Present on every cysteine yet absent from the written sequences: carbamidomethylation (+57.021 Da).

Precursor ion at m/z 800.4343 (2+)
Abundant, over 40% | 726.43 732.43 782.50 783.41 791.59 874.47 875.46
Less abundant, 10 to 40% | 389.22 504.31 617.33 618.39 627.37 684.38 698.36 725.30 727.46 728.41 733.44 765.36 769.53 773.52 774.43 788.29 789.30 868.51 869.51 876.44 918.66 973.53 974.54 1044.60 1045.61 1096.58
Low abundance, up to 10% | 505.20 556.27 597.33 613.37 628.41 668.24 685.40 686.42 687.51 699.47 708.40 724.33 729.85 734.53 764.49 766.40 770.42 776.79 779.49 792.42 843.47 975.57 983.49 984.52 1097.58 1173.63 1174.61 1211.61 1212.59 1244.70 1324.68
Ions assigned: 389.22: y3+ +LTR | 504.31: y4+ +D | 617.33: y5+ +L | 732.43: y6+ +D | 874.47: y8+ +AA | 973.53: y9+ +V | 1044.60: y10+ +A | 1173.63: y11+ +E | 1244.70: y12+ +A | 687.51: y13++ +E | 556.27: b5+ | 627.37: b6+ +A | 726.43: b7+ +V | 868.51: b9+ +AA | 983.49: b10+ +D | 1096.58: b11+ +L | 1211.61: b12+ +D | 1324.68: b13+ +L | 708.40: b7-H2O+ | 779.49: b8-H2O+ | 791.59: precursor-H2O++ | 505.20: y4+ M+1 | 618.39: y5+ M+1 | 628.41: b6+ M+1 | 733.44: y6+ M+1 | 869.51: b9+ M+1 | 875.46: y8+ M+1 | 974.54: y9+ M+1 | 984.52: b10+ M+1 | 1045.61: y10+ M+1 | 1097.58: b11+ M+1 | 1174.61: y11+ M+1
Top hit: LLEAEAVAADLDLTR, 0.99
Modifications: none; Elemental formula: C69H118N18O25; Mass error: +1.6 ppm; Cleavages seen: 11 of 14; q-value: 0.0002; Taxon: Chlamydomonas reinhardtii

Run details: The sample is from Chlamydomonas reinhardtii. Experimental condition: run type: fraction series; strain: UTEX 2337 (cell wall-less); material: whole cells; extract: nuclear extract (CelLytic PN kit); method: size exclusion fractionation (BioSep-SEC-s4000), Orbitrap Fusion; fraction: 14. The proteins were cleaved with trypsin. Fragment masses are of low resolution, good to about 0.5 m/z.